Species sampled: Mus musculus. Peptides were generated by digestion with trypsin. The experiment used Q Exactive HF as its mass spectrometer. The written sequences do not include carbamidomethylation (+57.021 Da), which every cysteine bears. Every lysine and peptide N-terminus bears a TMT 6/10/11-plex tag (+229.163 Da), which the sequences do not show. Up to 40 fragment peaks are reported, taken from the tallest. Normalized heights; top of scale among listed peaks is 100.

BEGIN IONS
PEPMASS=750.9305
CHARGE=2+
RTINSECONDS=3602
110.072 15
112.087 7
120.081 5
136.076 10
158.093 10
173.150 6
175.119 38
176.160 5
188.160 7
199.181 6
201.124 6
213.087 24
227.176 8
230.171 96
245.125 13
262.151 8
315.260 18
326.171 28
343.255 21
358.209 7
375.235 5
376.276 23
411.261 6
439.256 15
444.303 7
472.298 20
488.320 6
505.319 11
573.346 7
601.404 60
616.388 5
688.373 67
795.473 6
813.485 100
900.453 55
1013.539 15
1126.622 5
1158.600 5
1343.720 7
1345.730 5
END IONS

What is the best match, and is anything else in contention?
LETDPDIIISR - 99%

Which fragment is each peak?
112.087 -> imm(R-17), 158.093 -> y1-17, 175.119 -> y1, 199.181 -> internal-II-28, 201.124 -> internal-IS, 213.087 -> internal-DP, 227.176 -> internal-II, 230.171 -> tag ion, 245.125 -> y2-17, 262.151 -> y2, 315.260 -> a1, 326.171 -> internal-PDI, 343.255 -> b1, 358.209 -> y3-17, 375.235 -> y3, 439.256 -> internal-PDII, 444.303 -> a2, 472.298 -> b2, 488.320 -> y4, 573.346 -> b3, 601.404 -> y5, 688.373 -> b4, 795.473 -> y7-18, 813.485 -> y7, 900.453 -> b6, 1013.539 -> b7, 1126.622 -> b8, 1158.600 -> y10

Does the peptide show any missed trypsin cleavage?
No site was missed.

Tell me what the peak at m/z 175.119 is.
Identity of m/z 175.119: y1 - the last residue (R), charge 1+.